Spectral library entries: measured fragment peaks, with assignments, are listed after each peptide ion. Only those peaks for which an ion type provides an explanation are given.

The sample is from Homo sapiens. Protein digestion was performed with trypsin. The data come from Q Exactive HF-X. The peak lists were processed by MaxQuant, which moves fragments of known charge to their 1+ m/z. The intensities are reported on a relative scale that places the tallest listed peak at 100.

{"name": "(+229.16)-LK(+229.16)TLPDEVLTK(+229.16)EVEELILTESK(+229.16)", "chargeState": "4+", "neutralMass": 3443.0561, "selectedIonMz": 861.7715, "mz_array": [230.170, 376.276, 463.308, 592.351, 693.399, 700.512, 773.566, 801.560, 806.483, 886.650, 914.645, 919.567, 1126.725, 1255.768, 1290.737, 1354.837, 1467.921, 1926.226, 1977.153, 2055.271, 2090.240, 2154.337, 2283.384, 2318.345, 2384.430, 2394.412, 2412.424, 2497.511, 2507.499, 2525.508, 2530.428, 2638.592, 3444.065], "intensity_array": [12.2, 11.1, 17.9, 15.5, 29.9, 2.6, 2.2, 11.1, 23.5, 14.3, 26.2, 7.7, 18.5, 13.2, 2.2, 10.3, 7.2, 7.3, 3.7, 17.5, 3.0, 15.0, 26.1, 3.2, 7.9, 4.0, 100.0, 10.6, 2.3, 40.5, 9.1, 10.0, 9.2], "ann": ["intact tag", "y1", "y2", "y3", "y4", "b2", "a3", "b3", "y5", "a4", "b4", "y6", "b6", "b7", "y9", "b8", "b9", "b11", "y13", "b12", "y14", "b13", "b14", "y16", "a15", "b15-H2O", "b15", "a16", "b16-H2O", "b16", "y18", "b17", "precursor"]}
Probability correct: 99%